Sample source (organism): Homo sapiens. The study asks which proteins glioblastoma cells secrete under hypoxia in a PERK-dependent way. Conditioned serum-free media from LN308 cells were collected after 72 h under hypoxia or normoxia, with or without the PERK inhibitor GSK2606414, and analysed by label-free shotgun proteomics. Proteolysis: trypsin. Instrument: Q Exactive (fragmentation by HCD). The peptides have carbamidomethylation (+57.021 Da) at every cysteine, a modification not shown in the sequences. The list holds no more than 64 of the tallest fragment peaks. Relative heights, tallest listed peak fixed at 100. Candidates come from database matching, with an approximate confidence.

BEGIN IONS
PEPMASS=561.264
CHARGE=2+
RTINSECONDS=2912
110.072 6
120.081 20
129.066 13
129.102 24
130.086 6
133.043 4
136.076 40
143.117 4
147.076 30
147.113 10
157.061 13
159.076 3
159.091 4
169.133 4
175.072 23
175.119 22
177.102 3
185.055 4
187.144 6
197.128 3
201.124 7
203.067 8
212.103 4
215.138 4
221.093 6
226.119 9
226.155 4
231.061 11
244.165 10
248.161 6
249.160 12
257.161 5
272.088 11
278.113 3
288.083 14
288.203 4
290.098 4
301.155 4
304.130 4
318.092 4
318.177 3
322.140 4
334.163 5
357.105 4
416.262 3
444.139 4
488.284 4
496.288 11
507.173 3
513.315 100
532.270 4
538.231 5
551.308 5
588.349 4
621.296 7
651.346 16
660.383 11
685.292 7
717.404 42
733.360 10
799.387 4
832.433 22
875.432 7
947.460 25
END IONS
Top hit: SSDDGFPQIR (99%)
Calculated mass: 1120.5149 Da
Share of listed intensity explained: 57%
Bonds covered: 8 of 9
Organism: Homo sapiens
Neutral mass: 1120.513 Da
Ion assignments:
120.081  imm(F)
147.076  a2
157.061  b2-18
175.072  b2
175.119  y1
185.055  internal-SD-18
203.067  internal-SD
226.119  internal-PQ
231.061  internal-DD
272.088  b3-18
288.083  internal-DDG
288.203  y2
290.098  b3
318.092  internal-SDD
416.262  y3
444.139  b5-18
496.288  y4-17
513.315  y4
660.383  y5
717.404  y6
832.433  y7
947.460  y8